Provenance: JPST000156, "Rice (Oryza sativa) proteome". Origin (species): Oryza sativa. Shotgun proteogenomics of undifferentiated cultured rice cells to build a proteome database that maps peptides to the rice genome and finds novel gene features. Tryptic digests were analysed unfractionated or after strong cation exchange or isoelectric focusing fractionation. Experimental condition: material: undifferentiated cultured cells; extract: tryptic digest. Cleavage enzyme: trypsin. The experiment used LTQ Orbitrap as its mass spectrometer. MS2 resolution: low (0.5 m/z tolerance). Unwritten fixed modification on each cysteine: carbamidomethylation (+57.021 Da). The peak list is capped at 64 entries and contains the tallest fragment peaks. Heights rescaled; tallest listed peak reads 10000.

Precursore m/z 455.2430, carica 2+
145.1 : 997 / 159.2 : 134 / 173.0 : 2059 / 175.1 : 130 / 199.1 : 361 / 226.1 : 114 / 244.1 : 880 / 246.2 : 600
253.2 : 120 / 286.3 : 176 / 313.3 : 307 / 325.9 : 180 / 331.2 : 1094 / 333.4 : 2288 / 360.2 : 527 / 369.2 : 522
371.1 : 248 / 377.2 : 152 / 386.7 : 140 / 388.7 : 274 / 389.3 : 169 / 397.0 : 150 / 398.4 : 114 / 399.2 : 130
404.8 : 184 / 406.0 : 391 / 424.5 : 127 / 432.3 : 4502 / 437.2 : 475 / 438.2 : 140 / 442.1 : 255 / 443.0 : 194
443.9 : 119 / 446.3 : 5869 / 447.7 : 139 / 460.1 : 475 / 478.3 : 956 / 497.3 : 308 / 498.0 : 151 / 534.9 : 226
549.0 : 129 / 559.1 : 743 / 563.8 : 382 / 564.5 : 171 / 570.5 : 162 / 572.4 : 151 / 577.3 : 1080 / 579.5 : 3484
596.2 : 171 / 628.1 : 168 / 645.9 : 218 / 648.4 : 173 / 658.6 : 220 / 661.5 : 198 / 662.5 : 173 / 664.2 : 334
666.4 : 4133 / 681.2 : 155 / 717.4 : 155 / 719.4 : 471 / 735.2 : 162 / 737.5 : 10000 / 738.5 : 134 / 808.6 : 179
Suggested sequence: TAASFVSAR, very strong
PTMs: none
Formula: C39H64N12O13
Theoretical neutral mass: 908.4716 Da
Backbone bonds with an ion: 6 of 8
Observed mass: 908.471 Da
What each peak is:
737.5 y7
446.3 prec-H2O^2+
432.3 y4
666.4 y6
579.5 y5
333.4 y3
173.0 b2
331.2 b4
577.3 b6
145.1 a2
478.3 b5
244.1 b3
246.2 y2
369.2 y7^2+
460.1 b5-H2O
719.4 y7-H2O
664.2 b7
313.3 b4-H2O
738.5 y7 iso1